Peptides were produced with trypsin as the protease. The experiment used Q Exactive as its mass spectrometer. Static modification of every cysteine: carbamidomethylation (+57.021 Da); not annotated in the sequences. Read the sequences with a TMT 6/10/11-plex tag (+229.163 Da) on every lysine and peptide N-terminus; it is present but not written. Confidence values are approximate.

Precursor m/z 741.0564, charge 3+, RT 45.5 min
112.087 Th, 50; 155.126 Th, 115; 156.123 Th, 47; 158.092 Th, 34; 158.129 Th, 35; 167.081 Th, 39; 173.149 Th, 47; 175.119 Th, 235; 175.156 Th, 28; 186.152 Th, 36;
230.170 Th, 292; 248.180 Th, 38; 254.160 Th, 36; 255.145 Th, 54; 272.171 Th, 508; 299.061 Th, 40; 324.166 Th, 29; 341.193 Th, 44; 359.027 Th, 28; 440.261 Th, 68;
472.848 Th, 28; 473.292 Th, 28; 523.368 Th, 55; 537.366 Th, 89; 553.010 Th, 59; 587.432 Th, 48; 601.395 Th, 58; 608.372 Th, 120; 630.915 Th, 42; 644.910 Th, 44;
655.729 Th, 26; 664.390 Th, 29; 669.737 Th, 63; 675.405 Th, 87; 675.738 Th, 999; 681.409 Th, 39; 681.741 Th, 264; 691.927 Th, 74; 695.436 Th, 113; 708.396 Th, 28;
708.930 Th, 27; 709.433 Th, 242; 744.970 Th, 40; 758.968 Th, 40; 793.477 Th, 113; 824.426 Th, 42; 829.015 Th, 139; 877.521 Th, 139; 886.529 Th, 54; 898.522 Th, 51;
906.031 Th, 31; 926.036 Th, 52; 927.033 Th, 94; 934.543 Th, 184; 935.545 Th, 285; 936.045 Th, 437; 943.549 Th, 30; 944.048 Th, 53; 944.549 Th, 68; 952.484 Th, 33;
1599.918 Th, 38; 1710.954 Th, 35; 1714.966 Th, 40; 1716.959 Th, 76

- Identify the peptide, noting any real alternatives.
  {"KKEQSEVS[Phospho]VS[Phospho]PR": 0.99}

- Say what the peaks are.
  immonium R-NH3 112.087, y1-NH3 158.092, y1 175.119, tag ion 230.170, y2-H2O 254.160, y2-NH3 255.145, y2 272.171, y3-H3PO4 341.193, y4-H3PO4 440.261, b2^2+ 472.848, b3^2+ 537.366, b1 587.432, b4^2+ 601.395, b5^2+ 644.910, precursor-H3PO4^3+ 708.396, b6^2+ 709.433, b7^2+ 758.968, b8-H3PO4^2+ 793.477

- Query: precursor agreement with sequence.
  We calculate m/z 741.0581, so the error is -2.3 ppm.